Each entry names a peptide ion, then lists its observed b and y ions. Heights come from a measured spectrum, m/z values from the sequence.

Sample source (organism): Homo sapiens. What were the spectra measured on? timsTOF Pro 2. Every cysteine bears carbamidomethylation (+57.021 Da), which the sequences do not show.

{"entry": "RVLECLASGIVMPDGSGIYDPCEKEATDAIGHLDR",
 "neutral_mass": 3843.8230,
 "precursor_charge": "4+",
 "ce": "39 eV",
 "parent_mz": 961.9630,
 "peak_mz": [421.731, 493.758, 498.303, 550.300, 597.310, 599.834, 658.334, 665.354, 713.881, 771.418, 842.455, 856.407, 913.921, 929.487, 986.509, 995.452, 1080.505, 1099.593, 1152.532, 1197.586, 1198.661, 1210.045, 1258.572, 1260.582, 1324.092, 1324.630, 1329.702, 1373.626, 1458.679],
 "relInt": [53, 99, 12, 61, 23, 57, 35, 12, 40, 76, 92, 27, 87, 57, 54, 51, 69, 45, 22, 14, 13, 12, 100, 38, 47, 60, 23, 49, 41],
 "annotation": ["b7(2+)", "b9(2+)", "b4", "b10(2+)", "y5", "b11(2+)", "b5", "b12(2+)", "b13(2+)", "b6", "b7", "y15(2+)", "y16(2+)", "b8", "b9", "y17(2+)", "y19(2+)", "b10", "y21(2+)", "y11", "b11", "y22(2+)", "y23(2+)", "b23(2+)", "y24(2+)", "b24(2+)", "b12", "y25(2+)", "y27(2+)"]}

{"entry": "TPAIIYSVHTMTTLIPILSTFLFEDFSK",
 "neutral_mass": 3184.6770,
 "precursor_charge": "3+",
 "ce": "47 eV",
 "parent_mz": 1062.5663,
 "peak_mz": [607.816, 765.405, 772.406, 821.947, 885.435, 1133.551, 1333.667, 1543.804, 1642.887],
 "relInt": [49, 100, 79, 92, 21, 23, 55, 51, 23],
 "annotation": ["b11(2+)", "b14(2+)", "y13(2+)", "b15(2+)", "y7", "y9", "y11", "y13", "b15"]}

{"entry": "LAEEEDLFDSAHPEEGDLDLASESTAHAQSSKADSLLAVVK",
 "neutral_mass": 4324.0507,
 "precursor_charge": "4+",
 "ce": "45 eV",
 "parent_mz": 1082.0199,
 "peak_mz": [314.171, 443.214, 572.256, 687.283, 777.436, 942.892, 947.436, 971.516, 1056.948, 1062.463, 1164.606, 1221.148, 1257.046, 1357.591, 1484.741],
 "relInt": [53, 15, 88, 32, 26, 13, 37, 37, 100, 14, 51, 13, 28, 31, 54],
 "annotation": ["b3", "b4", "b5", "b6", "y15(2+)", "b17(2+)", "b8", "y19(2+)", "b19(2+)", "b9", "y23(2+)", "y24(2+)", "b23(2+)", "b12", "y29(2+)"]}